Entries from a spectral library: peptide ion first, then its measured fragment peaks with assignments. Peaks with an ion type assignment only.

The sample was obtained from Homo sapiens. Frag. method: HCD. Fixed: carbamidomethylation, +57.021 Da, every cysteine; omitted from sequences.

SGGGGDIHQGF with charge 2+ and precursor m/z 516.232
mass=145.061;height=100 = b2
mass=488.225;height=77 = y4
mass=887.400;height=68 = y9
mass=117.066;height=53 = a2
mass=830.379;height=52 = y8
mass=601.310;height=47 = y5
mass=773.358;height=44 = y7
mass=202.082;height=35 = b3
mass=166.086;height=34 = y1
mass=251.150;height=32 = int. IH
mass=110.072;height=30 = immonium H
mass=120.081;height=26 = immonium F
mass=266.125;height=25 = int. HQ
mass=716.338;height=23 = y6
mass=944.421;height=23 = y10
mass=115.051;height=20 = int. GG
mass=415.693;height=19 = y8++
mass=333.154;height=19 = y3-H2O
mass=351.168;height=17 = y3
mass=444.200;height=14 = y9++
mass=223.108;height=14 = y2
mass=184.072;height=13 = b3-H2O
mass=379.209;height=13 = int. IHQ
mass=259.105;height=13 = b4
mass=223.155;height=12 = int. IH-CO
mass=287.099;height=12 = int. GGGD
mass=172.072;height=11 = int. GGG
mass=870.380;height=11 = y9-NH3
mass=584.288;height=11 = y5-NH3
mass=507.226;height=11 = precursor-H2O++
mass=387.183;height=10 = y7++
mass=471.199;height=10 = y4-NH3
mass=813.347;height=10 = y8-NH3
mass=413.139;height=9 = b6-H2O
mass=423.198;height=9 = int. GDIH
mass=681.292;height=8 = b8
mass=127.051;height=8 = b2-H2O
mass=298.114;height=8 = b5-H2O
mass=241.093;height=8 = b4-H2O
mass=431.152;height=8 = b6
Confidence in the match: 99%

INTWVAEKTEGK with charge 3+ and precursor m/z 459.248
mass=762.399;height=100 = y7
mass=861.467;height=89 = y8
mass=623.312;height=57 = y11-NH3++
mass=159.092;height=47 = immonium W
mass=288.135;height=47 = int. TW
mass=260.140;height=36 = int. TW-CO
mass=204.135;height=36 = y2
mass=129.103;height=32 = y1-H2O
mass=631.824;height=32 = y11++
mass=524.279;height=28 = y9++
mass=434.225;height=27 = y4
mass=574.806;height=27 = y10++
mass=691.366;height=27 = y6
mass=1047.546;height=24 = y9
mass=622.820;height=23 = y11-H2O++
mass=562.321;height=22 = y5
mass=216.098;height=22 = int. NT
mass=228.134;height=18 = b2
mass=211.108;height=14 = b2-NH3
mass=431.237;height=14 = y8++
mass=188.103;height=13 = int. NT-CO
mass=384.167;height=11 = int. NTW-H2O
mass=402.180;height=11 = int. NTW
mass=515.763;height=10 = y9-NH3++
mass=147.113;height=9 = y1
mass=744.388;height=9 = y7-H2O
mass=416.213;height=8 = y4-H2O
mass=387.201;height=8 = int. TWV
mass=315.167;height=7 = y3-H2O
mass=130.086;height=7 = y1-NH3
mass=544.308;height=7 = y5-H2O
mass=844.440;height=6 = y8-NH3
mass=606.300;height=6 = b11-H2O++
mass=200.140;height=6 = a2
mass=501.243;height=6 = int. NTWV
Confidence in the match: 99%

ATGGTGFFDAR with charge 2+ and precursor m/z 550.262
mass=927.435;height=100 = y9
mass=246.157;height=60 = y2
mass=712.344;height=57 = y6
mass=145.098;height=32 = a2
mass=173.093;height=28 = b2
mass=508.254;height=27 = y4
mass=813.391;height=22 = y7
mass=870.414;height=22 = y8
mass=655.322;height=18 = y5
mass=909.424;height=17 = y9-H2O
mass=212.104;height=12 = b3-H2O
mass=361.185;height=10 = y3
mass=155.082;height=10 = b2-H2O
mass=175.120;height=9 = y1
mass=455.216;height=9 = y9-H2O++
mass=426.704;height=9 = y8-H2O++
mass=216.099;height=8 = int. TGG
mass=159.077;height=8 = int. TG
mass=120.081;height=8 = immonium F
mass=505.737;height=6 = y10-H2O++
mass=398.195;height=6 = y7-H2O++
mass=852.404;height=5 = y8-H2O
mass=131.082;height=4 = int. TG-CO
mass=198.088;height=4 = int. TGG-H2O
mass=287.136;height=4 = b4
mass=158.093;height=3 = y1-NH3
mass=370.173;height=3 = b5-H2O
mass=541.257;height=3 = precursor-H2O++
mass=269.126;height=3 = b4-H2O
mass=1028.488;height=2 = y10
Confidence in the match: 99%

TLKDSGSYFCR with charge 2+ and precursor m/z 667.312
mass=991.391;height=100 = y8
mass=187.144;height=84 = a2
mass=876.365;height=67 = y7
mass=560.246;height=65 = y9++
mass=1119.487;height=37 = y9
mass=789.331;height=19 = y6
mass=175.118;height=13 = y1
mass=645.282;height=11 = y4
mass=551.735;height=11 = y9-NH3++
mass=551.241;height=10 = y9-H2O++
mass=244.127;height=10 = int. KD
mass=215.138;height=9 = b2
mass=732.311;height=9 = y5
mass=616.789;height=8 = y10++
mass=136.075;height=7 = immonium Y
mass=458.264;height=6 = b4
mass=482.215;height=4 = y3
mass=120.081;height=3 = immonium F
mass=973.381;height=3 = y8-H2O
mass=242.185;height=3 = int. LK
mass=335.149;height=3 = y2
mass=318.122;height=2 = y2-NH3
mass=440.250;height=2 = b4-H2O
Confidence in the match: 99%

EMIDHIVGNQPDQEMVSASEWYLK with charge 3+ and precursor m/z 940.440
mass=983.485;height=100 = y8
mass=1137.544;height=78 = b10
mass=1082.558;height=61 = y9
mass=470.192;height=44 = int. PDQE
mass=341.148;height=44 = int. QPD
mass=838.415;height=44 = b7
mass=739.349;height=42 = b6
mass=803.864;height=35 = b14++
mass=1213.597;height=33 = y10
mass=896.461;height=31 = y7
mass=1009.486;height=30 = b9
mass=825.418;height=29 = y6
mass=1120.527;height=24 = b10-NH3
mass=423.263;height=23 = y3
mass=1342.637;height=22 = y11
mass=626.266;height=22 = b5
mass=1119.523;height=20 = b10-H2O
mass=820.416;height=20 = b7-H2O
mass=213.089;height=20 = int. PD
mass=721.335;height=11 = b6-H2O
mass=609.344;height=10 = y4
mass=230.116;height=9 = int. QE-CO
mass=794.857;height=9 = b14-H2O++
mass=895.434;height=8 = b8
mass=201.124;height=8 = int. ID-CO
mass=1720.768;height=8 = b15-NH3
mass=841.901;height=8 = y14++
mass=147.114;height=7 = y1
mass=598.269;height=7 = a5
mass=129.104;height=7 = y1-H2O
mass=172.072;height=7 = int. GN
mass=601.231;height=6 = int. PDQEM
mass=130.088;height=5 = y1-NH3
mass=258.110;height=5 = int. QE
mass=260.197;height=5 = y2
mass=350.153;height=5 = int. WY
mass=233.098;height=5 = a2
mass=185.095;height=5 = int. PD-CO
mass=229.119;height=5 = int. ID
mass=316.133;height=4 = int. EW
mass=110.072;height=4 = immonium H
mass=136.078;height=4 = immonium Y
Confidence in the match: 99%